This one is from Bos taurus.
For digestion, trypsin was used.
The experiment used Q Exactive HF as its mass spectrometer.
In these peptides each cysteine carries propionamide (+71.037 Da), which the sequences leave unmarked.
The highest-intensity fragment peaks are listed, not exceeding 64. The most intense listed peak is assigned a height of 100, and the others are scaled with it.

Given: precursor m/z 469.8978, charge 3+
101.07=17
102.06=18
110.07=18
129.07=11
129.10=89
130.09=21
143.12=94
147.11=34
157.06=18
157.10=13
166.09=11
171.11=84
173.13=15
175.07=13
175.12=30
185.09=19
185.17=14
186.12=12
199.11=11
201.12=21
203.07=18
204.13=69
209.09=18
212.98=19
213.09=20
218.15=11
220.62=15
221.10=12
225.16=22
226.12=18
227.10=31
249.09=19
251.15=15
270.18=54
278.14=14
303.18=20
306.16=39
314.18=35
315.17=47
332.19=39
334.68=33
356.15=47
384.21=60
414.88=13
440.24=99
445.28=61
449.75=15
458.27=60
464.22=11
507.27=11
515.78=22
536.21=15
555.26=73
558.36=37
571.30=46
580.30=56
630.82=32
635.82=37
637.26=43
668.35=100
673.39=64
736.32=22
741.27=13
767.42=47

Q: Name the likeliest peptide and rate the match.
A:
- M[Oxidation]TEDNKDLLQGK: 0.99

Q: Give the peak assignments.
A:
m/z 129.10: y1-H2O+
m/z 204.13: y2+
m/z 673.39: y6+
m/z 445.28: y4+
m/z 458.27: y8++
m/z 580.30: y10++
m/z 315.17: y3-NH3+
m/z 571.30: y10-H2O++
m/z 332.19: y3+
m/z 558.36: y5+
m/z 314.18: y3-H2O+
m/z 147.11: y1+
m/z 630.82: y11++
m/z 515.78: y9++
m/z 130.09: y1-NH3+
m/z 185.09: b2-CH4SO+
m/z 249.09: b2+
m/z 102.06: immonium E
m/z 101.07: immonium Q
m/z 449.75: y8-NH3++
m/z 186.12: y2-H2O+
m/z 221.10: a2+
m/z 464.22: prec-NH3+++
m/z 507.27: y9-NH3++